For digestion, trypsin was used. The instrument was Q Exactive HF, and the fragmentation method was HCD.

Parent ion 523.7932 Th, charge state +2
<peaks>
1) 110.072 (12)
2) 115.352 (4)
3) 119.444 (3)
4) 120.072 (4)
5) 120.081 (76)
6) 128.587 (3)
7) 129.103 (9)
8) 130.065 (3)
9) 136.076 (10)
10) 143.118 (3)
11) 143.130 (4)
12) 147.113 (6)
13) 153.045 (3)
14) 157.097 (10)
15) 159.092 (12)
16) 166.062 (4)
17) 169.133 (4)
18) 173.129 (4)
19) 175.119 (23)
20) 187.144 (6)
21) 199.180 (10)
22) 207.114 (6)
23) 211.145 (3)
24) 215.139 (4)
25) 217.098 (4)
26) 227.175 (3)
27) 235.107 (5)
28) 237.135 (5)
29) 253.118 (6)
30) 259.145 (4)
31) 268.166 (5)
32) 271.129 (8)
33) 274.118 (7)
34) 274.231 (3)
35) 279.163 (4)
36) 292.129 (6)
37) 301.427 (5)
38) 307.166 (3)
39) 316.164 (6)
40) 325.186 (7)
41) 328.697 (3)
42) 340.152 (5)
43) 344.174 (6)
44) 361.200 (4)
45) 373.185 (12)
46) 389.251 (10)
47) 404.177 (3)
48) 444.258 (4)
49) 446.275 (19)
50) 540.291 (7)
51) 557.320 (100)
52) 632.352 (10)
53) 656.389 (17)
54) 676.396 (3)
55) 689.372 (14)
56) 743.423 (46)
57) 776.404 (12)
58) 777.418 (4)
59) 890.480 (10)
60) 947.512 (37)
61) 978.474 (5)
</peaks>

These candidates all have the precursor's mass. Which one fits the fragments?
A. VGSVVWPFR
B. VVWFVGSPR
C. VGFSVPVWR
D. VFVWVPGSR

Result: C, VGFSVPVWR.

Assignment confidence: 99%
Fragment annotation:
* 120.08 = imm F
* 129.10 = a2
* 157.10 = b2
* 159.09 = imm W
* 175.12 = y1
* 207.11 = int(FS-CO)
* 217.10 = int(FS-H2O)
* 235.11 = int(FS)
* 274.12 = int(GFS-H2O)
* 279.16 = y4²⁺
* 292.13 = int(GFS)
* 328.70 = y5²⁺
* 344.17 = y2-NH3
* 361.20 = y2
* 373.19 = b4-H2O
* 540.29 = y4-NH3
* 557.32 = y4
* 656.39 = y5
* 743.42 = y6
* 947.51 = y8